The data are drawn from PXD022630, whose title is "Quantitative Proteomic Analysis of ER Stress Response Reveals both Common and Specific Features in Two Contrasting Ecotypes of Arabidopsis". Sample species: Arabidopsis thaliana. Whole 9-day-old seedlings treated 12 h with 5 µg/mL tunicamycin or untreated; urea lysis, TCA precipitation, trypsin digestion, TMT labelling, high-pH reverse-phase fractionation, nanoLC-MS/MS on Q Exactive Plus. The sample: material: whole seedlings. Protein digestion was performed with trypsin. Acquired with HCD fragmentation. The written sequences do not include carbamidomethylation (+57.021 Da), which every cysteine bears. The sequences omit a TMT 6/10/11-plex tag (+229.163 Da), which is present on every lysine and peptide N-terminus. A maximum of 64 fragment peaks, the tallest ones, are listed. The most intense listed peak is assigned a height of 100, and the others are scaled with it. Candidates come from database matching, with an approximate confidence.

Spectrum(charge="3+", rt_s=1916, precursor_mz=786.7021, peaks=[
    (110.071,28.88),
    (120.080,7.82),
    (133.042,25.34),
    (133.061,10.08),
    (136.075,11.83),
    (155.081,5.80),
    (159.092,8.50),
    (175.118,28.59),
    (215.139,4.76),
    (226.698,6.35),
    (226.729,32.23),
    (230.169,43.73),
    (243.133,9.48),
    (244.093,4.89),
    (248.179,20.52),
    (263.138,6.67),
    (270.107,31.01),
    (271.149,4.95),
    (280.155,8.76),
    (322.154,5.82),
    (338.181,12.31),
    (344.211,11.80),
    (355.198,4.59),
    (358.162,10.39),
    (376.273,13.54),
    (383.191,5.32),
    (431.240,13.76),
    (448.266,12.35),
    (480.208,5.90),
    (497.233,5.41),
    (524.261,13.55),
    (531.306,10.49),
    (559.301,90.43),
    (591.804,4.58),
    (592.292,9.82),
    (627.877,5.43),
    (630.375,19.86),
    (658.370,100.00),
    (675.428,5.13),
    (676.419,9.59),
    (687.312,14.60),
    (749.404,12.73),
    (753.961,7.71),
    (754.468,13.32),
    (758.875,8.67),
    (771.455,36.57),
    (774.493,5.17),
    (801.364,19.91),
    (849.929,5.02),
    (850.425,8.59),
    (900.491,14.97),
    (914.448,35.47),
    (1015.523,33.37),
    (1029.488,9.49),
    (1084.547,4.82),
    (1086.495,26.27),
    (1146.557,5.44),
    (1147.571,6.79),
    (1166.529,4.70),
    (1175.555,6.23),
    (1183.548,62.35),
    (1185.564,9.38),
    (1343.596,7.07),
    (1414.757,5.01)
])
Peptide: NSQVLEDCPGDLNYWYR (very strong, 99%)
PTMs: only the fixed ones | Formula: C101[13C]4H153N26[15N]O33S | Calculated monoisotopic mass: 2357.0949 Da | Explained intensity: 69% | Bond coverage: 14 of 16 | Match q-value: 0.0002 | Observed mass: 2357.084 Da | Stretches of unproven order: G10-D11, N13-Y14
Assigned peaks:
  133.042 C(cam) immonium
  136.075 Y immonium
  155.081 internal PG
  159.092 W immonium
  175.118 y1
  215.139 internal LE-CO
  230.169 whole tag
  243.133 internal LE
  270.107 internal PGD
  338.181 y2
  344.211 b1
  358.162 internal LED
  383.191 internal PGDL
  431.240 b2
  497.233 internal PGDLN
  524.261 y3
  531.306 a3
  559.301 b3
  630.375 a4
  658.370 b4
  771.455 b5
  801.364 y5
  900.491 b6
  914.448 y6
  1015.523 b7
  1086.495 y8
  1147.571 a8
  1166.529 y9-NH3
  1175.555 b8
  1183.548 y9